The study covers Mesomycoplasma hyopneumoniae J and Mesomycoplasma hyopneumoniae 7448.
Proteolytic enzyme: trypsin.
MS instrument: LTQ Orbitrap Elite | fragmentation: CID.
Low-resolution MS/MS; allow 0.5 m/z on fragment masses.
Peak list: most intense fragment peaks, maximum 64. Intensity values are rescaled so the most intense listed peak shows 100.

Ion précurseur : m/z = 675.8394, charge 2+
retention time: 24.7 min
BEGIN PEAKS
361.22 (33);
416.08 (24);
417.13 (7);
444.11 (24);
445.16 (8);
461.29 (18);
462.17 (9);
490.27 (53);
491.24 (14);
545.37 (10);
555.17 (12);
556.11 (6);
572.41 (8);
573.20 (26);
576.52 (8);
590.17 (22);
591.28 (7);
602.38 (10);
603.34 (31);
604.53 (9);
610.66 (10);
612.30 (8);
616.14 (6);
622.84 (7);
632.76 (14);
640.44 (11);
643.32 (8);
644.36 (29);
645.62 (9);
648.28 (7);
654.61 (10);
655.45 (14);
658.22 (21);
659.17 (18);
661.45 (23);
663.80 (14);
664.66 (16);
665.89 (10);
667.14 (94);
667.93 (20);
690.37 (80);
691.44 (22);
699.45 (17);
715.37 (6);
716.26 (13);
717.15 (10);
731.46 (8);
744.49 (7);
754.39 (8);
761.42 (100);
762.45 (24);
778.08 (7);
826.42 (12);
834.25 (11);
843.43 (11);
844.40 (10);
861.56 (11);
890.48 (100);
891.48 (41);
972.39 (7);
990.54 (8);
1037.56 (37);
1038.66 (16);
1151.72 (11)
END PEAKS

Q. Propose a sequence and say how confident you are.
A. AGANFEASIESVR
Probability: 99%

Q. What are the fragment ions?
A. 361.22 y3, 444.11 b5-NH3, 445.16 b5-NH3+i, 461.29 b5, 490.27 y4, 491.24 y4+i, 573.20 b6-NH3, 576.52 y10^2, 590.17 b6, 591.28 b6+i, 603.34 y5, 604.53 y5+i, 612.30 y11^2, 640.44 y12^2, 643.32 b7-H2O, 644.36 b7-NH3, 667.14 precursor-H2O^2, 690.37 y6, 691.44 y6+i, 744.49 y7-NH3, 761.42 y7, 762.45 y7+i, 843.43 b9-H2O, 861.56 b9, 890.48 y8, 891.48 y8+i, 972.39 b10-H2O, 990.54 b10, 1037.56 y9, 1038.66 y9+i, 1151.72 y10

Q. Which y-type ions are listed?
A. y3, y4, y5, y6, y7, y8, y9, y10, y11 and y12.